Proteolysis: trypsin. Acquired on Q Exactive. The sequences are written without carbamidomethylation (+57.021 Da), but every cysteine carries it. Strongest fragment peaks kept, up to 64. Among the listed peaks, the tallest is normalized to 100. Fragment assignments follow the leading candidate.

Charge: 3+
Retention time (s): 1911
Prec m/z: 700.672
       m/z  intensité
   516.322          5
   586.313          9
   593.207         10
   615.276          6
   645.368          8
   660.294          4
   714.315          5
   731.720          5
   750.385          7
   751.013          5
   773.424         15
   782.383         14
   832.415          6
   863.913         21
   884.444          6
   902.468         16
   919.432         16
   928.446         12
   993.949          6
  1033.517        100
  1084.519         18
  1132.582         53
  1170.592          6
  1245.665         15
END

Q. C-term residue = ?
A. R (arginine).

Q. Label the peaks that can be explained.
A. 516.322 y4; 645.368 y5 +E; 773.424 y6 +Q; 902.468 y7 +E; 1033.517 y8 +M; 1132.582 y9 +V; 1245.665 y10 +L; 782.383 y13++ +GNM(ox); 863.913 y14++ +Y; 928.446 y15++ +E; 993.949 y16++ +M; 884.444 y7-H2O; 750.385 y13-CH4SO++; 919.432 y15-H2O++

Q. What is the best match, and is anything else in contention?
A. LMEYGNM(ox)LVMEQENVKR, probability 0.99

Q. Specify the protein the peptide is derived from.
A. Ribulose bisphosphate carboxylase/oxygenase activase, chloroplastic (RCA, P10896), residues 393 to 409; it is shared, with other genes numbering 1.